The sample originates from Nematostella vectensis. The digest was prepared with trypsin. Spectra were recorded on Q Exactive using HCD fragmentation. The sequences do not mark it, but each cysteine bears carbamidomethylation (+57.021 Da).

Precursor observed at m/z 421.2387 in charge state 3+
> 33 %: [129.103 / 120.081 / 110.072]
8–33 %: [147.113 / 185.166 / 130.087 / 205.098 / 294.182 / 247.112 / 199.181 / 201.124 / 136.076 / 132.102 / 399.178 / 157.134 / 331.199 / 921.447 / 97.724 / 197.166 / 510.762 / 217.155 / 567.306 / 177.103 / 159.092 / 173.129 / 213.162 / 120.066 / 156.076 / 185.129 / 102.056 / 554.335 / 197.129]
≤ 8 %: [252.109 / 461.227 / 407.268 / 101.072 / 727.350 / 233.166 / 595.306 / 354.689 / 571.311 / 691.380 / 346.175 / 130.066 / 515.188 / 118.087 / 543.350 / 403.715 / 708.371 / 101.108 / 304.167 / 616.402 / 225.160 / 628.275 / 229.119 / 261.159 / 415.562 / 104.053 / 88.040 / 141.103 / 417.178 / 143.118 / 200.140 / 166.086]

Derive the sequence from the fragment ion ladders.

A precursor at m/z 421.2387 with charge 3+ means a neutral mass of 1260.694 Da.

Beginning at water plus a proton (19.018), read the y ions from the C-terminus:
y1 147.113: +128.095 = K
y2 294.182: +147.069 = F
y3 407.268: +113.086 = L/I
y4 554.335: +147.067 = F
y? 921.447: +367.112 = an unresolved gap
Beyond the last y ion, up to the whole peptide (MH+): 340.25 = an unresolved gap

b-ion series, N-terminus onward, starting at 1.007 (a proton):
b? 571.311: +570.304 = an unresolved gap
b? 708.371: +137.060 = H

Across the two ladders, b 571.311 to the complement of y 921.447: 230.05 = perhaps D + D

The steps fix [340.25][230.05]HFLFK, where a mass stands for residues that they leave open. Read L as L or I.

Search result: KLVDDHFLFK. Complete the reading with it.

340.25 = KLV (calculated 340.247)
230.05 = DD (calculated 230.054)
The whole peptide comes to 1260.687 Da, against 1260.694 measured.

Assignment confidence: 99%
Fragment annotation:
88.04: imm D
101.11: a1
110.07: imm H
120.08: imm F
129.10: y1-H2O
130.09: y1-NH3
147.11: y1
225.16: b2-NH3
294.18: y2
346.18: b6-NH3++
354.69: b6++
403.72: y6++
407.27: y3
415.56: parent-NH3+++
461.23: y7++
510.76: y8++
515.19: int DDHF
554.34: y4
567.31: y9++
571.31: b5
708.37: b6
921.45: y7